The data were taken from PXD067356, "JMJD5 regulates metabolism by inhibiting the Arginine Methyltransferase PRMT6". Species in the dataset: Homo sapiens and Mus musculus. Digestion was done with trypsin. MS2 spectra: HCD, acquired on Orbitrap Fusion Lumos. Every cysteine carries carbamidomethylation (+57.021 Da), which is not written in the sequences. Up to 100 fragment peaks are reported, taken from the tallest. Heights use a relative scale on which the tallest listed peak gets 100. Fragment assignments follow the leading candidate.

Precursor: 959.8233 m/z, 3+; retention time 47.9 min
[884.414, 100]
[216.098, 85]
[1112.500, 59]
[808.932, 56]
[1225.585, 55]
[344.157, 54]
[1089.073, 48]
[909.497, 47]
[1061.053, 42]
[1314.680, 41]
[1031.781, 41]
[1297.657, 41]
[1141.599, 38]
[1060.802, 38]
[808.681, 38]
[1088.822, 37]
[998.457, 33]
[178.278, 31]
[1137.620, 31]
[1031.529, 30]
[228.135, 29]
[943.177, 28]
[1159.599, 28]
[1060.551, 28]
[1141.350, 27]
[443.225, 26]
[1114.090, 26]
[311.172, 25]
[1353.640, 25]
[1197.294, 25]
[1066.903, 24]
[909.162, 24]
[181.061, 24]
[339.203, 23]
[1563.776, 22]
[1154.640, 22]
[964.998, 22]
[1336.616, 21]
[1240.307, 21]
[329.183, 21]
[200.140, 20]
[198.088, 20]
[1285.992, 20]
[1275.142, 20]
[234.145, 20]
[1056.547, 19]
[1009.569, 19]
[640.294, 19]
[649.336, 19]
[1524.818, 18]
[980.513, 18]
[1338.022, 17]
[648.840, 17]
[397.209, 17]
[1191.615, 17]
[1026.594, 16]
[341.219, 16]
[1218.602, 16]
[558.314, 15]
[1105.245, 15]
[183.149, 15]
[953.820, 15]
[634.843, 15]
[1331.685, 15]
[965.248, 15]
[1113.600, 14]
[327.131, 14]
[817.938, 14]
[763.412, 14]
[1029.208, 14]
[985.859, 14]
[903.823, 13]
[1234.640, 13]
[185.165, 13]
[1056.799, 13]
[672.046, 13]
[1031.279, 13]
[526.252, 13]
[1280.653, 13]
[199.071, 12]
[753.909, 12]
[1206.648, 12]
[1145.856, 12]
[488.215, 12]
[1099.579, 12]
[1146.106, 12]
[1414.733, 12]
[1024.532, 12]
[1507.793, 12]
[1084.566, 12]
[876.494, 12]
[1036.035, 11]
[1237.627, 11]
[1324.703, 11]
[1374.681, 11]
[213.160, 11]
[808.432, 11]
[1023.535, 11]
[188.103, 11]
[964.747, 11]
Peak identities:
| m/z | ion |
|---|---|
| 234.145 | y2 |
| 397.209 | y3 |
| 526.252 | y4 |
| 640.294 | y5 |
| 884.414 | y7 |
| 998.457 | y8 |
| 1112.500 | y9 |
| 1225.585 | y10 |
| 1353.640 | y11 |
| 1563.776 | y13 |
| 1218.602 | y20++ |
| 1275.142 | y21++ |
| 1331.685 | y22++ |
| 216.098 | b2 |
| 329.183 | b3 |
| 1026.594 | b9 |
| 1314.680 | b11 |
| 1524.818 | b13 |
| 1336.616 | y11-NH3 |
| 198.088 | b2-H2O |
| 199.071 | b2-NH3 |
| 311.172 | b3-H2O |
| 1009.569 | b9-NH3 |
| 1137.620 | b10-NH3 |
| 1297.657 | b11-NH3 |
| 648.840 | b11-H2O++ |
| 649.336 | b11-NH3++ |
| 1507.793 | b13-NH3 |
| 753.909 | b13-H2O++ |
| 817.938 | b14-H2O++ |
| 188.103 | a2 |
| 953.820 | prec-H2O+++ |
| 339.203 | PLQ internal |
| 488.215 | PFNE internal |
Putative IDs: {"QSILSVRLEQCPLQLNNPFNEYSK": "99%"}
Chemical formula: C126H201N35O40S | Matched intensity: 39% | Neutral mass: 2876.448 Da | Order not fixed by the main ion series: Q1-S2, S5-E9, Q10-C11, P12-L13, P18-F19, S23-K24